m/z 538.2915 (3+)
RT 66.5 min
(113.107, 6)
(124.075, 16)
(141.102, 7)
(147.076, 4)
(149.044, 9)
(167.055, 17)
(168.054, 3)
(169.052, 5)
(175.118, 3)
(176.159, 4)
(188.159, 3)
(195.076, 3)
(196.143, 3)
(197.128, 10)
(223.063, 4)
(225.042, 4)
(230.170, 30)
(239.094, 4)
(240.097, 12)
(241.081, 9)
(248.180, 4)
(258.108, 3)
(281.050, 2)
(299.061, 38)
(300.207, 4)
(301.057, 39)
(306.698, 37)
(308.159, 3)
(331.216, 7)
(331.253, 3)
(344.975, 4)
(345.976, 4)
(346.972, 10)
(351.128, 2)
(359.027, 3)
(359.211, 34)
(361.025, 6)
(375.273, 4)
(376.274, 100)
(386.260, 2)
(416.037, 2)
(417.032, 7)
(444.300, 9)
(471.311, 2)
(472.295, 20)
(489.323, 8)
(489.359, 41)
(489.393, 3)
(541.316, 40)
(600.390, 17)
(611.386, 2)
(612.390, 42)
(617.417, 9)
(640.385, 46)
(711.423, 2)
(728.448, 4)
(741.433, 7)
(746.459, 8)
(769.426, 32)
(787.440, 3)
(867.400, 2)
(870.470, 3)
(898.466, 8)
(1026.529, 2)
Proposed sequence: [TMT6plex]-ELS[Phospho]VEEQIK[TMT6plex] - 99%
Modifications: a TMT 6/10/11-plex tag on the N-terminus, phosphorylation on S3 and a TMT 6/10/11-plex tag on K9 | Elemental formula: C62[13C]8H120N13[15N]2O25P | Explained intensity: 54% | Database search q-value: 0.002 | Precursor neutral mass: 1611.853 Da | Stretches of unproven order: S3-E5
Fragment matches: 376.27 is y1, 640.39 is b4-H3PO4, 489.36 is y2, 541.32 is b3-H3PO4, 359.21 is b1, 769.43 is b5-H3PO4, 230.17 is whole tag, 472.30 is b2, 600.39 is y3-NH3, 240.10 is int(EQ-H2O), 617.42 is y3, 444.30 is a2, 746.46 is y4, 898.47 is b6-H3PO4, 331.22 is a1, 728.45 is y4-H2O, 258.11 is int(EQ), 1026.53 is b7-H3PO4, 867.40 is b5

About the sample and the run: Organism: Homo sapiens. Experimental condition: strain: KKU-213; material: biliary tract cancer cells; extract: IMAC phosphopeptide enrichment. Digestion was done with trypsin. Instrument for these spectra: Q Exactive.